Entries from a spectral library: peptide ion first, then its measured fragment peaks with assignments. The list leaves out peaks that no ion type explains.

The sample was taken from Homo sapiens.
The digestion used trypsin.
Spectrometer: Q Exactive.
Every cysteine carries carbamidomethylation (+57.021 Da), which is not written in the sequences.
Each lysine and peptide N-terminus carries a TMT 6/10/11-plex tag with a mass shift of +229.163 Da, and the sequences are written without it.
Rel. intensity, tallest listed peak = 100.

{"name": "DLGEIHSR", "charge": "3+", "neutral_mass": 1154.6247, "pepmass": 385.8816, "mz": [110.071,230.170,345.196,515.302,175.119,262.150,399.209,616.349,644.344,458.280,200.108,430.285,158.092,512.293,225.098,251.150,382.181,191.103,245.124,112.087,698.356,381.199,487.307], "height": [100,66,64,48,39,36,33,32,29,25,18,14,12,10,8,6,6,5,5,5,4,4,4], "ion": ["immonium H","intact tag","b1","b3","y1","y2","y3","a4","b4","b2","y3²⁺","a2","y1-NH3","y4","int HS","int IH","y3-NH3","y3-H2O²⁺","y2-NH3","immonium R-NH3","y6","y3-H2O","a3"]}
ID confidence: high, 99%

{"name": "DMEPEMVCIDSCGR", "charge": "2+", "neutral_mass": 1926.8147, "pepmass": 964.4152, "mz": [345.197,479.202,230.170,605.279,831.373,577.284,476.237,227.102,1323.547,448.242,962.416,175.119,358.142,1097.458,594.231,803.379,1061.485,389.149,133.042,1583.633,158.092,199.107,934.422,248.069,457.211,392.171,375.144,577.203,232.140,966.414,867.345,462.175,112.087,702.330,215.113,617.240], "height": [100,87,77,66,50,42,37,34,34,26,26,25,14,13,13,12,12,12,12,11,11,10,9,9,8,8,8,8,8,7,7,7,7,5,5,5], "ion": ["b1","y4","intact tag","b3","b5","a3","b2","int EP","y11","a2","b6","y1","int MEP","y9","y5","a5","b7","int CID","immonium C(cam)","y13","y1-NH3","int EP-CO","a6","int SC","int PEMV","y3","y3-NH3","y5-NH3","y2","y8","y7","y4-NH3","immonium R-NH3","b4","y2-NH3","int PEMVC"]}
ID confidence: high, 99%